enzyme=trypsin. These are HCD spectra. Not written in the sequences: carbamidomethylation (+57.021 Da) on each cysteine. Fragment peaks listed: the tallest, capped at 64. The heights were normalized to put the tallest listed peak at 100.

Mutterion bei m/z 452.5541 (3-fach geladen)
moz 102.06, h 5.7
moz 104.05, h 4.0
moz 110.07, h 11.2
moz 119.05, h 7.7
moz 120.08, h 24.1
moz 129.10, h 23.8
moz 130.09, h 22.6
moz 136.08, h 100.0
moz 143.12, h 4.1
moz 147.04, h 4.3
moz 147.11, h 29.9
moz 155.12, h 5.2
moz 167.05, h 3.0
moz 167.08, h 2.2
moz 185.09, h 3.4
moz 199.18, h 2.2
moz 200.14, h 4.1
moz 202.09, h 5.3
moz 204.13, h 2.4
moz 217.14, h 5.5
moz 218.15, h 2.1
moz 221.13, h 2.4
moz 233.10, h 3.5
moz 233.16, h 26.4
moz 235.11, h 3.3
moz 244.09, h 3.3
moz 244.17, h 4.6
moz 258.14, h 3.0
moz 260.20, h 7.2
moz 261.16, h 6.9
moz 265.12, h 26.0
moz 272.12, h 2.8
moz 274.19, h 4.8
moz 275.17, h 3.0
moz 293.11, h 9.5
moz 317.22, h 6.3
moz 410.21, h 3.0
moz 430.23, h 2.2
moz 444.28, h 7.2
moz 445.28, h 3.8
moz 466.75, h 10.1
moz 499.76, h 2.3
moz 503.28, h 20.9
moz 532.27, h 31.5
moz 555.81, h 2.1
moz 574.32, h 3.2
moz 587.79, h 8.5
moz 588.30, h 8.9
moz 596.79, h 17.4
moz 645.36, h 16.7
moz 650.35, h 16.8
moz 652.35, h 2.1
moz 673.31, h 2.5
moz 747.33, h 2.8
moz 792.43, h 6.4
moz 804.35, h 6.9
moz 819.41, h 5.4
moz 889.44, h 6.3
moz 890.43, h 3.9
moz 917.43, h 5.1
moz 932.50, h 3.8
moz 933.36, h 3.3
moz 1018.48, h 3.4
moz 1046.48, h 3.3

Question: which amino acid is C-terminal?
Lysine, K.

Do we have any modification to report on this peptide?
No, there is none to report.

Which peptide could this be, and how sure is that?
YEMLCRGEGIK
Confidence in the match: 99%
Other possibilities: none found

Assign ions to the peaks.
ion	m/z
imm. E	102.06
imm. M	104.05
y1-18	129.10
y1-17	130.09
imm. Y	136.08
y1	147.11
internal GEG	244.09
y2	260.20
a2	265.12
b2	293.11
y3	317.22
y7^2	410.21
y8^2	466.75
y5	503.28
y9^2	532.27
y10-18^2	587.79
y10-18^2+i	588.30
y10^2	596.79
y7	819.41
y8	932.50

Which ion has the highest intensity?
At m/z 136.08 the ion is imm. Y, which denotes the immonium ion of tyrosine.

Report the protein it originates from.
Prolyl 4-hydroxylase subunit alpha-1 (P4HA1, P13674), residues 289 to 299.

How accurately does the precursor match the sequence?
The calculated m/z equals 452.5531; accordingly, the error equals +2.3 ppm.

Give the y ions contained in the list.
y1, y2, y3, y5, y7, y8, y9 and y10.